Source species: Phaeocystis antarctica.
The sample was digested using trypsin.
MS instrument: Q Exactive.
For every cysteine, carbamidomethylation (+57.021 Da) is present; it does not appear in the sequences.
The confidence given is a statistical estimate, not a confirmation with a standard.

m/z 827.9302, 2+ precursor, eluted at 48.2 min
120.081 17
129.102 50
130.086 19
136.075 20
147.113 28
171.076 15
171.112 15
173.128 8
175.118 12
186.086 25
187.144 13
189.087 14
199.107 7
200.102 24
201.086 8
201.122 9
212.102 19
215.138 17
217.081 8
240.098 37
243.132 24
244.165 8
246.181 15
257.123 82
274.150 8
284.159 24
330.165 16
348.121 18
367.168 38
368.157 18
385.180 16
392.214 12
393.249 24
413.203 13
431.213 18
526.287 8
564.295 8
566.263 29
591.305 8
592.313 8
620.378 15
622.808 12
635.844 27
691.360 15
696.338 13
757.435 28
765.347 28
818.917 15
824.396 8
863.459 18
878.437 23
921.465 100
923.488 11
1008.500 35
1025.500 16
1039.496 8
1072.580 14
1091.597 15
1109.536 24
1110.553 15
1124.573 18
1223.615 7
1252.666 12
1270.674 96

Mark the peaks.
147.113: y1 +K
246.181: y2 +V
393.249: y3 +F
620.378: y5 +NI
757.435: y6 +H
1072.580: y9 +DTV
1270.674: y11 +PT
635.844: y11(2+)
186.086: b2 +QG
257.123: b3 +A
385.180: b4 +Q
129.102: y1-H2O
130.086: y1-NH3
1252.666: y11-H2O
691.360: y12-NH3(2+)
240.098: b3-NH3
367.168: b4-H2O
368.157: b4-NH3
566.263: b6-NH3
622.808: b12-H2O(2+)
696.338: b13-H2O(2+)
818.917: precursor-H2O(2+)
171.112: internal PT-CO
173.128: internal TV-CO
189.087: internal TD-CO
199.107: internal PT
200.102: internal AQ
201.122: internal TV
217.081: internal TD
120.081: Imm-F

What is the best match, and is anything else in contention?
QGAQPTDTVHNIFVK
ID confidence: almost certain, 99%
Other contenders: nothing close

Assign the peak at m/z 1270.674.
The ion y11 gives the peak at m/z 1270.674; it corresponds to the last 11 residues (PTDTVHNIFVK), charge 1+.

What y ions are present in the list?
y1, y2, y3, y5, y6, y9 and y11.

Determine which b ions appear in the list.
b2, b3 and b4.